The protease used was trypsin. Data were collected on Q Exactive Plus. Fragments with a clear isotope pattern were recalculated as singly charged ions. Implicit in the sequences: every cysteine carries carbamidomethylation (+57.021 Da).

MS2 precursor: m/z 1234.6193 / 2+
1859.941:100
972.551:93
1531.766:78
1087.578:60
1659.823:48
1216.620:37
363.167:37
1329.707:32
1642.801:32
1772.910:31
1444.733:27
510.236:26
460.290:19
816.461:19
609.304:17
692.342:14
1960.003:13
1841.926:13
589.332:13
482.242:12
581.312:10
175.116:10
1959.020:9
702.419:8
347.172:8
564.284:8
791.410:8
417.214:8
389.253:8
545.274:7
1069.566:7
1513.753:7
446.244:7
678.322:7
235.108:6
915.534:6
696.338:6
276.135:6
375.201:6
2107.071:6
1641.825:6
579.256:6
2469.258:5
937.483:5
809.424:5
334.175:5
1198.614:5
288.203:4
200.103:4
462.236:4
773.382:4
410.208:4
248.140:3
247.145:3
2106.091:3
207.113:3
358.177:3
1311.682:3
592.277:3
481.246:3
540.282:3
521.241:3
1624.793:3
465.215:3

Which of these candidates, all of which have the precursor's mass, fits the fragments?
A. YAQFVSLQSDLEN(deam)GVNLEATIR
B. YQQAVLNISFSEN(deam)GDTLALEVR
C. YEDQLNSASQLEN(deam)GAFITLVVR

Which one? A, YAQFVSLQSDLEN(deam)GVNLEATIR. Number of matched b and y ions: 25 for A, 2 for B and 1 for C.

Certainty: 99%
Labelled peaks: 200.10 (internal-AQ) | 207.11 (a2) | 235.11 (b2) | 247.15 (internal-FV) | 248.14 (internal-QF-28) | 276.14 (internal-QF) | 288.20 (y2) | 334.18 (internal-FVS) | 347.17 (internal-AQF) | 363.17 (b3) | 375.20 (internal-QFV) | 389.25 (y3) | 446.24 (internal-AQFV) | 460.29 (y4) | 462.24 (internal-QFVS) | 482.24 (a4) | 510.24 (b4) | 581.31 (a5) | 589.33 (y5) | 592.28 (b5-17) | 609.30 (b5) | 678.32 (b6-18) | 696.34 (b6) | 702.42 (y6) | 791.41 (b7-18) | 809.42 (b7) | 816.46 (y7) | 915.53 (y8) | 937.48 (b8) | 972.55 (y9) | 1069.57 (y10-18) | 1087.58 (y10) | 1198.61 (y11-18) | 1216.62 (y11) | 1329.71 (y12) | 1444.73 (y13) | 1513.75 (y14-18) | 1531.77 (y14) | 1641.83 (y15-18) | 1642.80 (y15-17) | 1659.82 (y15) | 1772.91 (y16) | 1841.93 (y17-18) | 1859.94 (y17) | 1959.02 (y18) | 2106.09 (y19)